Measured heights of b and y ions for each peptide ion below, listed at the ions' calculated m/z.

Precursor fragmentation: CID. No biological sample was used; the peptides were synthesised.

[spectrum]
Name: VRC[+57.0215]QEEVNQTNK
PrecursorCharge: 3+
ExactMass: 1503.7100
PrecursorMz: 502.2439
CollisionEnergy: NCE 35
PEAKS
147.113 = 1 [y1] / 208.607 = 1 [b3^2+] / 256.177 = 8 [b2] / 261.156 = 8 [y2] / 272.637 = 8 [b4^2+] / 302.656 = 12 [y5^2+] / 337.158 = 17 [b5^2+] / 352.190 = 14 [y6^2+] / 362.203 = 18 [y3] / 401.679 = 60 [b6^2+] /
416.712 = 4 [y7^2+] / 451.213 = 95 [b7^2+] / 544.266 = 8 [b4] / 545.262 = 10 [y9^2+] / 572.264 = 25 [b9^2+] / 604.305 = 100 [y5] / 622.788 = 26 [b10^2+] / 625.278 = 8 [y10^2+] / 673.309 = 8 [b5] / 679.810 = 13 [b11^2+] /
703.328 = 42 [y11^2+] / 703.373 = 42 [y6] / 802.351 = 26 [b6] / 832.416 = 14 [y7] / 901.420 = 8 [b7] / 961.458 = 1 [y8] / 1015.463 = 2 [b8]

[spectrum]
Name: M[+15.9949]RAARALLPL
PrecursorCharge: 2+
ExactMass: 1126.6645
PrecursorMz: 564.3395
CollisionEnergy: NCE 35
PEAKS
229.155 = 100 [y2] / 301.663 = 8 [b5^2+] / 304.144 = 5 [b2] / 337.182 = 5 [b6^2+] / 342.239 = 10 [y3] / 375.181 = 3 [b3] / 377.253 = 1 [y7^2+] / 393.724 = 23 [b7^2+] / 446.218 = 2 [b4] / 450.266 = 73 [b8^2+] /
455.323 = 1 [y4] / 490.822 = 18 [y9^2+] / 498.792 = 31 [b9^2+] / 526.360 = 1 [y5] / 602.319 = 2 [b5] / 673.356 = 1 [b6] / 682.461 = 4 [y6] / 753.498 = 9 [y7] / 786.440 = 1 [b7] / 824.535 = 47 [y8] /
899.524 = 3 [b8] / 980.636 = 1 [y9] / 996.577 = 1 [b9]

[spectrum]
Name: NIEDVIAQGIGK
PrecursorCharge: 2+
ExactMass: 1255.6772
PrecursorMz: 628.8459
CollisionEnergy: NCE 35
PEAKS
204.134 = 27 [y2] / 228.134 = 20 [b2] / 317.218 = 6 [y3] / 343.713 = 1 [y7^2+] / 357.177 = 10 [b3] / 374.240 = 41 [y4] / 393.248 = 1 [y8^2+] / 450.761 = 1 [y9^2+] / 472.204 = 11 [b4] / 502.298 = 27 [y5] /
515.282 = 4 [y10^2+] / 571.272 = 39 [b5] / 573.336 = 65 [y6] / 684.356 = 36 [b6] / 686.420 = 61 [y7] / 755.393 = 18 [b7] / 785.488 = 13 [y8] / 883.452 = 28 [b8] / 900.515 = 33 [y9] / 940.473 = 10 [b9] /
1029.557 = 100 [y10] / 1053.557 = 78 [b10] / 1110.579 = 10 [b11] / 1142.642 = 1 [y11]

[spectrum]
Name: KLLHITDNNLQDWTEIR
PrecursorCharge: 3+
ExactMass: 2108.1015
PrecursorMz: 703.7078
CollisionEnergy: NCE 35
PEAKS
209.126 = 1 [y3^2+] / 242.186 = 4 [b2] / 246.668 = 1 [b4^2+] / 288.203 = 21 [y2] / 303.210 = 2 [b5^2+] / 352.690 = 1 [y5^2+] / 353.734 = 1 [b6^2+] / 355.270 = 4 [b3] / 410.203 = 2 [y6^2+] / 411.248 = 2 [b7^2+] /
417.246 = 10 [y3] / 468.269 = 5 [b8^2+] / 474.233 = 9 [y7^2+] / 492.329 = 10 [b4] / 518.293 = 31 [y4] / 525.291 = 28 [b9^2+] / 530.775 = 11 [y8^2+] / 581.833 = 100 [b10^2+] / 605.413 = 22 [b5] / 644.818 = 9 [y10^2+] /
645.862 = 81 [b11^2+] / 703.375 = 1 [b12^2+] / 704.373 = 1 [y5] / 706.461 = 1 [b6] / 752.855 = 10 [y12^2+] / 796.415 = 30 [b13^2+] / 809.397 = 12 [y13^2+] / 819.400 = 82 [y6] / 821.488 = 16 [b7] / 846.939 = 15 [b14^2+] /
877.926 = 11 [y14^2+] / 911.460 = 29 [b15^2+] / 934.469 = 11 [y15^2+] / 935.531 = 7 [b8] / 947.458 = 81 [y7] / 968.002 = 23 [b16^2+] / 991.010 = 15 [y16^2+] / 1049.574 = 11 [b9] / 1060.542 = 8 [y8] / 1162.658 = 10 [b10] /
1174.585 = 2 [y9] / 1288.628 = 1 [y10] / 1290.716 = 1 [b11] / 1403.655 = 1 [y11] / 1405.743 = 1 [b12] / 1504.703 = 1 [y12]

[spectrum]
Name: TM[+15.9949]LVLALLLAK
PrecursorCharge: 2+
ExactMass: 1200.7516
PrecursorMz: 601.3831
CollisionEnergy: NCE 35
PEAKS
218.150 = 4 [y2] / 249.090 = 30 [b2] / 279.205 = 1 [y5^2+] / 314.723 = 1 [y6^2+] / 331.234 = 10 [y3] / 362.174 = 33 [b3] / 371.265 = 1 [y7^2+] / 420.799 = 1 [y8^2+] / 444.318 = 16 [y4] / 461.243 = 30 [b4] /
477.342 = 1 [y9^2+] / 550.859 = 7 [y10^2+] / 557.402 = 18 [y5] / 574.327 = 16 [b5] / 628.439 = 35 [y6] / 645.364 = 6 [b6] / 741.523 = 82 [y7] / 758.448 = 8 [b7] / 840.592 = 55 [y8] / 871.532 = 8 [b8] /
953.676 = 100 [y9] / 984.616 = 7 [b9] / 1055.653 = 4 [b10] / 1100.711 = 1 [y10]

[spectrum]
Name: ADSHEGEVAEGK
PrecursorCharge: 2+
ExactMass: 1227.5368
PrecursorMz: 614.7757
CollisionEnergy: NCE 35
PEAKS
187.071 = 1 [b2] / 204.134 = 8 [y2] / 274.103 = 6 [b3] / 299.117 = 1 [b6^2+] / 333.177 = 3 [y3] / 345.177 = 1 [y7^2+] / 404.214 = 6 [y4] / 409.698 = 1 [y8^2+] / 411.162 = 5 [b4] / 413.172 = 1 [b8^2+] /
478.228 = 21 [y9^2+] / 503.282 = 8 [y5] / 513.212 = 11 [b10^2+] / 521.744 = 100 [y10^2+] / 540.205 = 14 [b5] / 579.257 = 6 [y11^2+] / 597.226 = 17 [b6] / 632.325 = 2 [y6] / 689.346 = 27 [y7] / 726.269 = 7 [b7] /
818.389 = 24 [y8] / 825.337 = 9 [b8] / 896.374 = 7 [b9] / 955.448 = 6 [y9] / 1025.417 = 20 [b10] / 1042.480 = 1 [y10] / 1082.438 = 4 [b11]

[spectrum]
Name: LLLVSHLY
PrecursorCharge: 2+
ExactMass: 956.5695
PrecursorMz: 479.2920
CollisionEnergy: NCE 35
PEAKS
182.081 = 3 [y1] / 227.175 = 40 [b2] / 260.132 = 1 [y4^2+] / 295.165 = 6 [y2] / 332.213 = 1 [b6^2+] / 340.259 = 15 [b3] / 366.208 = 7 [y6^2+] / 388.755 = 1 [b7^2+] / 422.750 = 1 [y7^2+] / 432.224 = 3 [y3] /
439.328 = 10 [b4] / 519.256 = 23 [y4] / 526.360 = 1 [b5] / 618.325 = 30 [y5] / 663.419 = 3 [b6] / 731.409 = 100 [y6] / 776.503 = 6 [b7] / 844.493 = 3 [y7]

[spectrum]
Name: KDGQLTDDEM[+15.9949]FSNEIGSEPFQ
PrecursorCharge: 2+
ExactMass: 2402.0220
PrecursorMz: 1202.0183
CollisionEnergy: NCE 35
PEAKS
391.198 = 66 [y3] / 429.209 = 2 [b4] / 520.240 = 8 [y4] / 542.293 = 6 [b5] / 575.240 = 1 [b10^2+] / 607.272 = 4 [y5] / 643.341 = 7 [b6] / 664.294 = 30 [y6] / 692.290 = 1 [b12^2+] / 749.312 = 1 [b13^2+] /
758.368 = 15 [b7] / 777.378 = 25 [y7] / 813.833 = 4 [b14^2+] / 870.375 = 5 [b15^2+] / 873.395 = 19 [b8] / 898.886 = 2 [b16^2+] / 906.420 = 10 [y8] / 942.402 = 4 [b17^2+] / 1002.437 = 18 [b9] / 1006.923 = 13 [b18^2+] /
1020.463 = 11 [y9] / 1055.449 = 15 [b19^2+] / 1107.495 = 14 [y10] / 1128.984 = 44 [b20^2+] / 1149.473 = 23 [b10] / 1254.564 = 10 [y11] / 1296.541 = 32 [b11] / 1383.573 = 16 [b12] / 1401.599 = 8 [y12] / 1497.616 = 18 [b13] /
1530.642 = 7 [y13] / 1626.659 = 31 [b14] / 1645.669 = 5 [y14] / 1739.743 = 100 [b15] / 1760.696 = 3 [y15] / 1796.764 = 16 [b16] / 1861.743 = 7 [y16] / 1883.796 = 17 [b17] / 1974.827 = 3 [y17]

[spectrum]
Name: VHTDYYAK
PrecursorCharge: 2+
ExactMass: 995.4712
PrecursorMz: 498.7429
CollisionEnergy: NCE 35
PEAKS
147.113 = 5 [y1] / 218.150 = 3 [y2] / 227.108 = 4 [b4^2+] / 237.135 = 50 [b2] / 330.155 = 3 [y5^2+] / 338.182 = 5 [b3] / 381.213 = 3 [y3] / 390.172 = 5 [b6^2+] / 425.690 = 4 [b7^2+] / 449.209 = 58 [y7^2+] /
453.209 = 11 [b4] / 544.277 = 14 [y4] / 616.273 = 2 [b5] / 659.304 = 11 [y5] / 760.351 = 100 [y6] / 779.336 = 5 [b6] / 850.373 = 8 [b7] / 897.410 = 2 [y7]

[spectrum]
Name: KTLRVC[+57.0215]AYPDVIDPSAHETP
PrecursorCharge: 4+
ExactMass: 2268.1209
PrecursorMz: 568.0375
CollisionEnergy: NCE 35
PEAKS
167.117 = 1 [b4^3+] / 172.121 = 1 [b3^2+] / 200.139 = 1 [b5^3+] / 217.118 = 1 [y2] / 230.150 = 2 [b2] / 242.114 = 1 [y4^2+] / 250.171 = 1 [b4^2+] / 253.483 = 1 [b6^3+] / 277.162 = 1 [b7^3+] / 321.148 = 1 [y6^2+] /
331.516 = 1 [b8^3+] / 343.234 = 1 [b3] / 346.161 = 1 [y3] / 369.674 = 42 [y7^2+] / 415.239 = 2 [b7^2+] / 427.188 = 17 [y8^2+] / 435.232 = 6 [b11^3+] / 483.220 = 2 [y4] / 499.335 = 3 [b4] / 533.264 = 8 [y10^2+] /
545.297 = 7 [b9^2+] / 572.631 = 1 [b15^3+] / 596.310 = 2 [b16^3+] / 598.404 = 1 [b5] / 602.811 = 17 [b10^2+] / 639.304 = 3 [y12^2+] / 641.289 = 4 [y6] / 652.345 = 100 [b11^2+] / 680.667 = 3 [y18^3+] / 685.011 = 9 [b18^3+] /
708.887 = 59 [b12^2+] / 714.349 = 6 [y19^3+] / 738.342 = 53 [y7] / 756.354 = 3 [y14^2+] / 758.434 = 3 [b6] / 766.401 = 75 [b13^2+] / 814.927 = 2 [b14^2+] / 829.471 = 1 [b7] / 836.370 = 3 [y15^2+] / 853.369 = 28 [y8] /
858.443 = 1 [b15^2+] / 962.491 = 1 [b17^2+] / 966.453 = 2 [y9] / 992.535 = 1 [b8] / 1020.496 = 1 [y18^2+] / 1065.521 = 1 [y10] / 1077.536 = 1 [b19^2+] / 1089.587 = 1 [b9] / 1180.548 = 1 [y11] / 1204.614 = 1 [b10]

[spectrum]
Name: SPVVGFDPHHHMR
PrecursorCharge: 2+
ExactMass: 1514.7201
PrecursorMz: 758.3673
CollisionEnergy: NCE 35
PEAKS
284.160 = 6 [b3] / 306.159 = 3 [y2] / 383.229 = 6 [b4] / 407.698 = 4 [y6^2+] / 440.250 = 2 [b5] / 443.218 = 10 [y3] / 465.212 = 1 [y7^2+] / 537.262 = 1 [b10^2+] / 538.746 = 1 [y8^2+] / 567.257 = 9 [y9^2+] /
580.277 = 9 [y4] / 587.319 = 4 [b6] / 616.791 = 17 [y10^2+] / 666.325 = 12 [y11^2+] / 702.346 = 40 [b7] / 714.851 = 5 [y12^2+] / 717.336 = 3 [y5] / 799.398 = 1 [b8] / 814.389 = 100 [y6] / 929.416 = 8 [y7] /
936.457 = 6 [b9] / 1073.516 = 10 [b10] / 1076.484 = 5 [y8] / 1133.506 = 21 [y9] / 1210.575 = 5 [b11] / 1232.574 = 6 [y10] / 1331.643 = 1 [y11] / 1341.616 = 5 [b12]

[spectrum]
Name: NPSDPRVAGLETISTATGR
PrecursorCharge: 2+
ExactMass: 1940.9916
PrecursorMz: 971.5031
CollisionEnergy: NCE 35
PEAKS
333.188 = 1 [y3] / 404.225 = 1 [y4] / 414.162 = 1 [b4] / 468.243 = 1 [y9^2+] / 504.267 = 1 [b10^2+] / 505.273 = 1 [y5] / 511.215 = 1 [b5] / 553.296 = 1 [y11^2+] / 568.788 = 1 [b11^2+] / 592.305 = 1 [y6] /
619.312 = 1 [b12^2+] / 638.349 = 1 [y13^2+] / 667.316 = 1 [b6] / 705.389 = 1 [y7] / 716.399 = 1 [y14^2+] / 719.370 = 1 [b14^2+] / 764.926 = 100 [y15^2+] / 805.413 = 1 [b16^2+] / 806.437 = 2 [y8] / 822.439 = 1 [y16^2+] /
837.421 = 1 [b8] / 865.955 = 1 [y17^2+] / 884.447 = 1 [b18^2+] / 894.443 = 1 [b9] / 914.482 = 1 [y18^2+] / 935.479 = 1 [y9] / 1007.527 = 1 [b10] / 1048.563 = 1 [y10] / 1105.585 = 1 [y11] / 1136.569 = 1 [b11] /
1176.622 = 1 [y12] / 1237.617 = 1 [b12] / 1275.690 = 1 [y13] / 1350.701 = 1 [b13] / 1437.733 = 1 [b14] / 1528.844 = 1 [y15] / 1538.781 = 1 [b15] / 1710.866 = 1 [b17] / 1767.887 = 1 [b18] / 1827.956 = 1 [y18]

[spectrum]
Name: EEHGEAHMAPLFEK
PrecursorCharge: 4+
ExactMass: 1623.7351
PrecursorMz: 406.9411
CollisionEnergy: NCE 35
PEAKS
138.581 = 1 [y2^2+] / 147.113 = 1 [y1] / 212.116 = 12 [y3^2+] / 227.090 = 1 [b4^2+] / 259.092 = 1 [b2] / 264.109 = 1 [b7^3+] / 276.155 = 7 [y2] / 291.611 = 1 [b5^2+] / 307.789 = 1 [b8^3+] / 317.184 = 7 [y5^2+] /
327.130 = 1 [b6^2+] / 331.468 = 7 [b9^3+] / 348.516 = 1 [y9^3+] / 352.703 = 1 [y6^2+] / 391.530 = 1 [y10^3+] / 395.659 = 13 [b7^2+] / 396.151 = 3 [b3] / 401.513 = 1 [b11^3+] / 418.223 = 1 [y7^2+] / 423.224 = 80 [y3] /
450.536 = 1 [b12^3+] / 453.173 = 1 [b4] / 456.224 = 1 [y12^3+] / 461.180 = 1 [b8^2+] / 493.550 = 1 [b13^3+] / 496.698 = 8 [b9^2+] / 499.238 = 1 [y13^3+] / 522.271 = 1 [y9^2+] / 536.308 = 100 [y4] / 545.225 = 5 [b10^2+] /
582.215 = 1 [b5] / 601.767 = 2 [b11^2+] / 615.303 = 1 [y11^2+] / 633.361 = 4 [y5] / 653.253 = 1 [b6] / 675.301 = 1 [b12^2+] / 704.398 = 1 [y6] / 748.354 = 1 [y13^2+] / 790.311 = 1 [b7] / 835.438 = 1 [y7] /
992.389 = 1 [b9]